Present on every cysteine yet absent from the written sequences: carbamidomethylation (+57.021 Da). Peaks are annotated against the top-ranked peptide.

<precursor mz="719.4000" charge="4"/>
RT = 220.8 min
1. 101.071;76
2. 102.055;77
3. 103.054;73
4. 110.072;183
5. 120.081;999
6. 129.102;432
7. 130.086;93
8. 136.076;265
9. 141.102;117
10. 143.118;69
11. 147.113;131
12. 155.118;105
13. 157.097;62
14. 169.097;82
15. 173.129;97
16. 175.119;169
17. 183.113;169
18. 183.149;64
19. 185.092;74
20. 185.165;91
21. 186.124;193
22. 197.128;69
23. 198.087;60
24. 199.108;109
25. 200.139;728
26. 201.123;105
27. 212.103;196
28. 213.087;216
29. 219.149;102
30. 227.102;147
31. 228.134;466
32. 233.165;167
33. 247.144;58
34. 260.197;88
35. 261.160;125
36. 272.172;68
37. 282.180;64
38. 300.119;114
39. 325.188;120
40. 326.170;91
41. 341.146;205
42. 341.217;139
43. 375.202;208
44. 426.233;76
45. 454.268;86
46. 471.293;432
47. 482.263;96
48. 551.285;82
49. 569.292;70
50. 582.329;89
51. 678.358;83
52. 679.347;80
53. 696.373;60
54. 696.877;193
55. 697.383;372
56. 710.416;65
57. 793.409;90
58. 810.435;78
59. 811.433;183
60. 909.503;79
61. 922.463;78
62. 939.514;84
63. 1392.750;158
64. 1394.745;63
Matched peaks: 147.113 = y1, 260.197 = y2, 471.293 = y4, 697.383 = y6, 811.433 = y7, 1392.750 = y12, 696.877 = y12^2, 228.134 = b2, 341.217 = b3, 810.435 = b8, 909.503 = b9, 129.102 = y1-H2O, 130.086 = y1-NH3, 454.268 = y4-NH3, 582.329 = y5-H2O, 793.409 = b8-NH3, 200.139 = a2, 157.097 = int(GV), 173.129 = int(IS-CO), 183.113 = int(IS-H2O), 185.092 = int(SP), 197.128 = int(VP), 199.108 = int(PE-CO), 201.123 = int(IS), 212.103 = int(NP), 213.087 = int(PD), 219.149 = int(VF-CO), 227.102 = int(PE), 233.165 = int(FL-CO), 247.144 = int(VF), 261.160 = int(FL), 300.119 = int(SPD), 325.188 = int(PNI), 326.170 = int(PDL), 341.146 = int(PEN), 375.202 = int(FLN), 482.263 = int(PDLGV), 551.285 = int(PEPNI), 102.055 = Imm-E, 120.081 = Imm-F
Candidate peptides:
1. NLISPDLGVVFLNVPENLKNPEPNIK selected as M+1	probable, 85%
Mods: none
Formula: C131H213N33O39
Calculated mass: 2872.5698 Da
Share of listed intensity explained: 76%
Backbone bonds with an ion: 10 of 25
From protein: Microtubule-associated protein 1B (MAP1B, P46821)
Location: 348-373
Organism: Homo sapiens
Neutral mass: 2873.571 Da (M+1 peak)
Residues the ladder does not order: N1-L2, S4-G8, V10-V14, P15-K19, P21-E22, P23-N24

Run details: This one is from Homo sapiens. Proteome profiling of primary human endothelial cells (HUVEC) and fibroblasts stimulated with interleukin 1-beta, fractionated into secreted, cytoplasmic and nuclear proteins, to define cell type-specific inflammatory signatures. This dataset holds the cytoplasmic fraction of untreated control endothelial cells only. Cells fractionated into secreted, cytoplasmic and nuclear proteins; cytoplasmic proteins digested for data-dependent bottom-up LC-MS/MS on a Q Exactive Orbitrap; MaxQuant label-free quantification. Sample details: strain: HUVEC (primary human umbilical vein endothelial cells); material: endothelial cells; extract: cytoplasmic protein fraction; treatment: untreated control; method: Q Exactive, data-dependent acquisition, label-free. The protease used was trypsin. MS/MS fragmentation: HCD.